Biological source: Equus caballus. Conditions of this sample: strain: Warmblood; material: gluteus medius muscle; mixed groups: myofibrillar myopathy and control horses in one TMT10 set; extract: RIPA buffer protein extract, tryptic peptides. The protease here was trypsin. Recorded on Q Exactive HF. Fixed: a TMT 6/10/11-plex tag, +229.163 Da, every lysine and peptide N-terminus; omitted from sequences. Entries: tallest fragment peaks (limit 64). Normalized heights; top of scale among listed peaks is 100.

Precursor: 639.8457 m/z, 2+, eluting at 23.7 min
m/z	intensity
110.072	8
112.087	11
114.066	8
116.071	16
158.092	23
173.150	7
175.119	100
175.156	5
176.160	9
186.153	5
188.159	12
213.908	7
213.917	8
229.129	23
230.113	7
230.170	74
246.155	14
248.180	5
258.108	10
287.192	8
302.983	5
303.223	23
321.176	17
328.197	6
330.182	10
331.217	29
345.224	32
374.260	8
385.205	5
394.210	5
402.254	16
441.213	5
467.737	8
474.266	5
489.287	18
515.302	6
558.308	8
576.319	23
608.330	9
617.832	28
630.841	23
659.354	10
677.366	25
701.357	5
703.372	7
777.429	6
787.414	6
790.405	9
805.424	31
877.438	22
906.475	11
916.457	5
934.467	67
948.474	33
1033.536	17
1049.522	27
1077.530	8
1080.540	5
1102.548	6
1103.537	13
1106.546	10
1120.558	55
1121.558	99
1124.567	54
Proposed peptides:
#1 TASSTQEVAR: 99%
Modified residues: only the fixed ones; Calculated monoisotopic mass: 1277.6778 Da; Share of listed intensity explained: 59%; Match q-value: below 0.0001; Source protein: Synaptopodin 2-like protein (SYNPO2L, F7DZH1); Species: Equus caballus; Precursor neutral mass: 1277.677 Da
Marked peaks: 175.119 [y1] | 246.155 [y2] | 345.224 [y3] | 474.266 [y4] | 703.372 [y6] | 790.405 [y7] | 877.438 [y8] | 948.474 [y9] | 331.217 [b1] | 402.254 [b2] | 489.287 [b3] | 576.319 [b4] | 677.366 [b5] | 805.424 [b6] | 934.467 [b7] | 1033.536 [b8] | 158.092 [y1-NH3] | 229.129 [y2-NH3] | 328.197 [y3-NH3] | 558.308 [b4-H2O] | 659.354 [b5-H2O] | 787.414 [b6-H2O] | 916.457 [b7-H2O] | 303.223 [a1] | 374.260 [a2] | 777.429 [a6] | 906.475 [a7] | 630.841 [precursor-H2O²⁺] | 230.113 [int. TQ] | 258.108 [int. QE] | 112.087 [imm R-NH3] | 230.170 [whole tag]